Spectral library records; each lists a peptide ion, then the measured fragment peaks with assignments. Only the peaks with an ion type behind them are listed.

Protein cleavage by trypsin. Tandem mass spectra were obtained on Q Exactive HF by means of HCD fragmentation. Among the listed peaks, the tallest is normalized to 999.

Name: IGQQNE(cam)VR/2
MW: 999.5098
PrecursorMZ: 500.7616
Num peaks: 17
143.1178 145 a2
158.0929 85 y1-17
171.1127 146 b2
175.1187 492 y1
186.0873 180 int. GQ
274.1862 264 y2
299.1693 121 b3
406.7030 280 y6-18^2
460.2481 87 y3
574.2950 517 y4
575.2910 123 y4 13C
685.3306 95 y5-17
702.3523 670 y5
813.3806 100 y6-17
830.4070 164 y6
870.4026 270 y7-17
887.4313 999 y7
Match confidence: fairly high